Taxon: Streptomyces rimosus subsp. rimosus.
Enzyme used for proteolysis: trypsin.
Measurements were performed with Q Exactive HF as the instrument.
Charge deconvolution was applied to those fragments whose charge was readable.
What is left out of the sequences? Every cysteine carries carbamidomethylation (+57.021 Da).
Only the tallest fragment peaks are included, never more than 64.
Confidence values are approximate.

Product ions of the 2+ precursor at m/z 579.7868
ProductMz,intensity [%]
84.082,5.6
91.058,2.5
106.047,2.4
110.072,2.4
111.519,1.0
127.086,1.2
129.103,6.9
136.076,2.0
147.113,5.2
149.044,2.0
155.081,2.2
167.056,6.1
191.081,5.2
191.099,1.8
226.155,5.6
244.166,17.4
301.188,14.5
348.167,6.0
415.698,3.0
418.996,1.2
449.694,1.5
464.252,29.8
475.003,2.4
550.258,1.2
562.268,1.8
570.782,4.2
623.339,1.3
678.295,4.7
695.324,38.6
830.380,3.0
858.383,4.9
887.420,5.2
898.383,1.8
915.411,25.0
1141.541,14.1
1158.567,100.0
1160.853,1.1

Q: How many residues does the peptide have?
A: It has 10 residues.

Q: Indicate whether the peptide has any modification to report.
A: Nope.

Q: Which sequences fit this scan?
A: RTAHNDYGPK (confidence 99%)

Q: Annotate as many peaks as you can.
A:
mz,ion
84.08,immonium K-NH3
110.07,immonium H
127.09,int. GP-CO
129.10,y1-H2O
136.08,immonium Y
147.11,y1
155.08,int. GP
226.16,y2-H2O
244.17,y2
301.19,y3
348.17,b6 2+
415.70,y7 2+
449.69,b8-NH3 2+
464.25,y4
570.78,p-H2O 2+
678.30,b6-NH3
695.32,b6
830.38,y7
858.38,b7
887.42,a8
898.38,b8-NH3
915.41,b8
1158.57,p

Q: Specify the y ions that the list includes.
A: y1, y2, y3, y4 and y7.

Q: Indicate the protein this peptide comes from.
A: Putative restriction endonuclease domain-containing protein (SRIMR7_12890, A0ABY3YZ17), residues 126 to 135.

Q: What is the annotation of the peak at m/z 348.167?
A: m/z 348.167 is b6 2+: the first 6 residues (RTAHND), charge 2+.

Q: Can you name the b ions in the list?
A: b6, b7 and b8.